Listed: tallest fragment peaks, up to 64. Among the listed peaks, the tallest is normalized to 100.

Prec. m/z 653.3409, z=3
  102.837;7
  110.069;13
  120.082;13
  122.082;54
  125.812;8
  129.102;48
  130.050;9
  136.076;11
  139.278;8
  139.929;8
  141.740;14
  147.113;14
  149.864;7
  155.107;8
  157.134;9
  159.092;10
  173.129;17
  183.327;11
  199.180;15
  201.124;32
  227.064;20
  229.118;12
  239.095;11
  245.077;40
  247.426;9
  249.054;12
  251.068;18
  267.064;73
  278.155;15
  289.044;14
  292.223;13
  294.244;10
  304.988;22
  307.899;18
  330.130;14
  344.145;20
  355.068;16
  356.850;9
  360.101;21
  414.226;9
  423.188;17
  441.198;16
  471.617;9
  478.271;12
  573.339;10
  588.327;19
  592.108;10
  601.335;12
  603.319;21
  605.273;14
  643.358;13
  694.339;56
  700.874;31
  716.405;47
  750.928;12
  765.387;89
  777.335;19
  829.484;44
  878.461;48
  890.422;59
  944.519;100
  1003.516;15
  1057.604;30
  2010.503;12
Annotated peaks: 147.113: y1 | 603.319: y5 | 716.405: y6 | 829.484: y7 | 944.519: y8 | 1057.604: y9 | 643.358: y11 2+ | 700.874: y12 2+ | 245.077: b2 | 129.102: y1-H2O | 227.064: b2-H2O | 441.198: b4-H2O | 330.130: int(VDD) | 344.145: int(DDL)
What it could be:
* EDITVDDLIDIIEGNRK (prob. 0.99)
Mods: none
Elemental formula: C83H140N22O32
Calculated mass: 1957.0004 Da
Explained intensity: 32%
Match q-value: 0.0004
Residues the ladder does not order: E1-D2, I3-V5, D7-L8, E13-R16

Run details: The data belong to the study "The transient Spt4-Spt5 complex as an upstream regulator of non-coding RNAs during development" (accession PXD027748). The sample comes from Paramecium tetraurelia. Sample details: material: whole-cell extract; time: beginning of sexual cycle (meiosis); medium: WGP medium, then starved; extract: anti-FLAG immunoprecipitate. The proteins had been digested by trypsin. Instrument | Q Exactive.